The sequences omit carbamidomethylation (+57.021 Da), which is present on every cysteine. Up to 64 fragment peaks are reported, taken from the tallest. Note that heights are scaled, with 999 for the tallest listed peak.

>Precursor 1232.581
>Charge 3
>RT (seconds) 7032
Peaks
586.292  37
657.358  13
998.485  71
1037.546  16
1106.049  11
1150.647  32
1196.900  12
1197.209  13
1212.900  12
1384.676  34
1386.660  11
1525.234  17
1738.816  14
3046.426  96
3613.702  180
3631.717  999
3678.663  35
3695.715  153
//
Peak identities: y5-CH4SO+ (586.292); y26-H2O++ (1384.676); b27+ (3046.426); parent+ (3695.715)
Candidates, best first:
1) RYTYYYPSIVTTRPLSSSGSYSNLSSDM(+15.99)QAER, weak, 60%
Precursor neutral mass: 3694.721 Da

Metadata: This sample is of Schistosoma mansoni origin. The sample: material: male head; time: adult, 45 days after mouse infection; sex: male. The proteins had been digested by trypsin.